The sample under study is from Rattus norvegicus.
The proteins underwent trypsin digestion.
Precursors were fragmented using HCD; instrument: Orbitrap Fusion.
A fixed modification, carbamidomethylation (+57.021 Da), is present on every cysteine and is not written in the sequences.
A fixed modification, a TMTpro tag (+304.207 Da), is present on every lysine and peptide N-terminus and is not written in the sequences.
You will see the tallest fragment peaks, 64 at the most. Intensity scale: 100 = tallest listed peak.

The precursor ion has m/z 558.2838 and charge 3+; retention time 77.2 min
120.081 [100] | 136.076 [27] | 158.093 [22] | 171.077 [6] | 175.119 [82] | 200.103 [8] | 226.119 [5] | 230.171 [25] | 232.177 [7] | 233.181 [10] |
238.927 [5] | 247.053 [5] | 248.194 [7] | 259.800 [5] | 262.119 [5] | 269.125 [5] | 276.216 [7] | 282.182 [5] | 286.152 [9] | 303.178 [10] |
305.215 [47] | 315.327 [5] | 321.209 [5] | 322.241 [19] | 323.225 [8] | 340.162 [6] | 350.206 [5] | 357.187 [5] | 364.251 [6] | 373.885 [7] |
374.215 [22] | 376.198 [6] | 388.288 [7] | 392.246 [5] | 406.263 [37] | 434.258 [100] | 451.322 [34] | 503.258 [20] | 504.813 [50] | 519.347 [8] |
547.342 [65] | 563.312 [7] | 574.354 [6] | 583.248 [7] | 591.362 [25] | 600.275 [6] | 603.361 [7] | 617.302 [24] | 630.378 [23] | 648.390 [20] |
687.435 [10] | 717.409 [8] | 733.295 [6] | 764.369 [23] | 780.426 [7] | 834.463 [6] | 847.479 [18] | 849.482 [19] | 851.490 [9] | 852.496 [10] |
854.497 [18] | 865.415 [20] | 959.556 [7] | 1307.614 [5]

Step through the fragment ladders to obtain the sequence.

Given a precursor m/z of 558.2838 and a charge of 3+, the neutral mass equals 1671.830 Da.

y series from the C-terminal end, starting value H2O + H+ (19.018):
y1 175.119: +156.101 = R
y2 303.178: +128.059 = Q
y3 374.215: +71.037 = A
y4 503.258: +129.043 = E
y5 617.302: +114.044 = N
y6 764.369: +147.067 = F
y7 865.415: +101.046 = T
Intact peptide (MH+) less the final y ion: 807.42 = a gap that this step does not resolve

From a start of one proton (1.007), the b ions read from the N-terminal end:
b1 434.258: +433.251 = E with the terminal +304.21
b2 547.342: +113.084 = L/I
b3 648.390: +101.048 = T

Between the cleavages of b 648.390 and y 865.415, by the precursor mass: 160.04 = C(+57.02)

The peptide ELTCTFNEAQR is the match, with a theoretical mass of 1671.821 Da. Caveat: nothing in these steps tells L from I.

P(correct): 99%
Fragment annotation: y1 = 175.119, y2 = 303.178, y3 = 374.215, y4 = 503.258, y5 = 617.302, y6 = 764.369, y7 = 865.415, b1 = 434.258, b2 = 547.342, b3 = 648.390, y1-17 = 158.093, y2-17 = 286.152, y3-17 = 357.187, y5-17 = 600.275, b3-18 = 630.378, a1 = 406.263, a2 = 519.347, internal AQ = 200.103, internal FN = 262.119, imm. F = 120.081, intact tag = 305.215